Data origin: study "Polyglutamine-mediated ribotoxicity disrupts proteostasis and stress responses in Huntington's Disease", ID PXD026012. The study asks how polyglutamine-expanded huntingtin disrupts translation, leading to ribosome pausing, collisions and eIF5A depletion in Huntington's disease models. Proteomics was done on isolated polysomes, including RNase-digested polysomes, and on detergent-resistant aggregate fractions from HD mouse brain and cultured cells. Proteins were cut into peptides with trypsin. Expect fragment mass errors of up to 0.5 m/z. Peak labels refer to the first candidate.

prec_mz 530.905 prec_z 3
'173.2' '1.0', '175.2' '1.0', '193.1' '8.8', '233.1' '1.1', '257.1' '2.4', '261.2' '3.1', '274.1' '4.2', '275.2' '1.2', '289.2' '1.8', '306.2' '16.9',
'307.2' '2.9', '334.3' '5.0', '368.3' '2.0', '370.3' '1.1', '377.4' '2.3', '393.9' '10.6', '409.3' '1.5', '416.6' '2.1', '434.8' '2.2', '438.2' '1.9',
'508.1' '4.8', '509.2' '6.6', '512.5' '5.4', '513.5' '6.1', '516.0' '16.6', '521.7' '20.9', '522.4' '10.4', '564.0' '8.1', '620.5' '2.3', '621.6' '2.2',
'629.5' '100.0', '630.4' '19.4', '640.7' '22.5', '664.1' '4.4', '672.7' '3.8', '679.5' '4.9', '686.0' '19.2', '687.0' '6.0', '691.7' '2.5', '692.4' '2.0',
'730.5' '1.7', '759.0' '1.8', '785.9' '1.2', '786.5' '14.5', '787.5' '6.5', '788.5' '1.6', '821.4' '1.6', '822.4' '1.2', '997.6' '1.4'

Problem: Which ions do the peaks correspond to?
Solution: 509.2 = y4; 377.4 = y6++; 434.8 = y7++; 564.0 = y9++; 629.5 = y10++; 686.0 = y11++; 334.3 = b2; 257.1 = y2-H2O; 368.3 = y6-H2O++; 193.1 = a1; 306.2 = a2

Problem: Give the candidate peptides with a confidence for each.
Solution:
* (cam)-YLMEEDEDAYKK, probability 85%